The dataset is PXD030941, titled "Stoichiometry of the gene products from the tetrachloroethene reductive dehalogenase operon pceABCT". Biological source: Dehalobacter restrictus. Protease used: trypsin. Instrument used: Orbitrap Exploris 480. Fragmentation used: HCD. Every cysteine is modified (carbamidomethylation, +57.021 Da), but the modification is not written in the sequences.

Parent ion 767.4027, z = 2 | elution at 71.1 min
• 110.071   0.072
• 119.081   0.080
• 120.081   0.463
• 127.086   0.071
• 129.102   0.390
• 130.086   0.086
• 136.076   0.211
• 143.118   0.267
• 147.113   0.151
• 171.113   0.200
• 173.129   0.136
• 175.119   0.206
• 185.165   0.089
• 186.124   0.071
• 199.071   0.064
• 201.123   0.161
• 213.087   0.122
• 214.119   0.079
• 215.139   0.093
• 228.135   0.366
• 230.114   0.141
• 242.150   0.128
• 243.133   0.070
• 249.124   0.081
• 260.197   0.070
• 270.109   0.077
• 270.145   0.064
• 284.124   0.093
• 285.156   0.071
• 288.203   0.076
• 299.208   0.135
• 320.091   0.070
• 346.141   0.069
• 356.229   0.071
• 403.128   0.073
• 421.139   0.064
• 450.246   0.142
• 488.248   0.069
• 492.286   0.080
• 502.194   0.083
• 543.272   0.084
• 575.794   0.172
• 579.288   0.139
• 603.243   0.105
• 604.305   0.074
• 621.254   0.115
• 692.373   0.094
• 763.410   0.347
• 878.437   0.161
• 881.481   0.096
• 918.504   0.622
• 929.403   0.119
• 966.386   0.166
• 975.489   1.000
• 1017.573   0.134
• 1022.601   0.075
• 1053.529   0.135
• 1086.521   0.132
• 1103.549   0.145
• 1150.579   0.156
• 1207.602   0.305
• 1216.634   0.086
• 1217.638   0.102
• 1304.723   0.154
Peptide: GIGVGPGDFELMTLK (confidence 0.99)
Formula: C69H112N16O21S
Error: -0.0 ppm
Explained intensity: 32%
Bonds covered: 9 of 14
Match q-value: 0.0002
Protein match: Precorrin-2 C(20)-methyltransferase (cobI, A0A857DKG3)
Observed mass: 1532.791 Da
Fragment annotation:
F immonium: 120.081
y1-H2O: 129.102
y1-NH3: 130.086
a2: 143.118
y1: 147.113
b2: 171.113
int GVG: 214.119
b3: 228.135
y2: 260.197
int PGD: 270.109
y4: 492.286
y10++: 575.794
y11++: 604.305
y7: 881.481
y9: 1053.529
y10: 1150.579
y11: 1207.602